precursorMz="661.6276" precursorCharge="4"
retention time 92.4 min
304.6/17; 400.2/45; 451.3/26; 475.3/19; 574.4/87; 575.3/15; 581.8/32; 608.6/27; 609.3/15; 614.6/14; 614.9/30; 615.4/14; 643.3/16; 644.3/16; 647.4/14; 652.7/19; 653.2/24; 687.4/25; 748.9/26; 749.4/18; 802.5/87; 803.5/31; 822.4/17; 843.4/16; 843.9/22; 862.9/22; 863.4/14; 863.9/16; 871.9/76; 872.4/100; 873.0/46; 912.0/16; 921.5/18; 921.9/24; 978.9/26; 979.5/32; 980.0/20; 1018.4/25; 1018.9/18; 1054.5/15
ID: [TMTpro]-LGVLDVGSNTVHLLVVDAHPGAR (confidence 0.99)
PTMs: a TMTpro tag on the N-terminus
Elemental formula: C111[13C]7H196N32[15N]2O34
Observed mass: 2642.481 Da
Residues whose order the peaks leave open: L1-G2, V3-L4, S8-V11, H12-L14, V16-D17, P20-R23
Interpreted peaks: y_6++ = 304.6; y_4 = 400.2; b_2 = 475.3; y_11++ or b_3 = 574.4; y_17+++ = 581.8; y_18+++ = 614.9; y_12++ = 643.3; y_19+++ = 653.2; b_4 = 687.4; b_12++ or b_19+++ = 748.9; b_5 = 802.5; b_5 M+1 = 803.5; y_8 = 822.4; y_16++ = 843.9; y_17++ = 872.4; b_15++ = 912.0; y_9 = 921.5; y_18++ = 921.9; y_19++ = 979.5; b_17++ = 1018.4; b_18++ = 1054.5

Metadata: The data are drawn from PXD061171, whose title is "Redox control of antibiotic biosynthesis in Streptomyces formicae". Taxonomy: Streptomyces formicae. Sample conditions: material: whole-cell biomass; medium: SFM agar; time: 5 days growth. Protein digestion was performed with trypsin. The mass spectrometer used was Orbitrap Eclipse, with CID as the fragmentation method. Expect fragment mass errors of up to 0.5 m/z.